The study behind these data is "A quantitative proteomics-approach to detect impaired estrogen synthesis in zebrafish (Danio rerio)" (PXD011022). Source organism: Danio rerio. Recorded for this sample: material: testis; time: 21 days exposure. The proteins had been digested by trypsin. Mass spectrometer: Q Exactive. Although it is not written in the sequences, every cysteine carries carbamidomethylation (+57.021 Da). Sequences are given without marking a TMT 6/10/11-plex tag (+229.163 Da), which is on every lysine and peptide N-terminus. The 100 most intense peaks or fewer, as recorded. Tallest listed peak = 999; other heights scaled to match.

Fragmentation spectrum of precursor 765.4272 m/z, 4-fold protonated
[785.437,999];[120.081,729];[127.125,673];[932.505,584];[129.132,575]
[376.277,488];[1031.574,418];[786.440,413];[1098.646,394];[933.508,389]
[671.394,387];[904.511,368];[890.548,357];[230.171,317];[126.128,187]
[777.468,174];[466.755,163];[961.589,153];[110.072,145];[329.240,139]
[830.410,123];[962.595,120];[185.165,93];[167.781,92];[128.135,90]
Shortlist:
#1 VINDNFVIVEGLMSTVHAITATQK, 90%
PTMs: only the fixed ones | Formula: C131[13C]8H230N32[15N]2O40S | Monoisotopic mass: 3057.6938 Da | Precursor mass error: -4.6 ppm | Matched intensity: 95% | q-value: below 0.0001 | Protein: Glyceraldehyde-3-phosphate dehydrogenase (gapdh, Q5XJ10) | Residues: 161-184 | Observed mass: 3057.680 Da | Order taken from the database: I2-D4, I8-V16, T20-Q23
Peak annotations:
imm. H: 110.072
imm. F: 120.081
reporter: 126.128
reporter: 127.125
reporter: 128.135
reporter: 129.132
intact tag: 230.171
b(1): 329.240
y(1): 376.277
b(4): 671.394
y(5): 777.468
b(5): 785.437
b(5) isotope: 786.440
y(6): 890.548
a(6): 904.511
b(6): 932.505
b(6) isotope: 933.508
y(7): 961.589
y(7) isotope: 962.595
b(7): 1031.574
y(8): 1098.646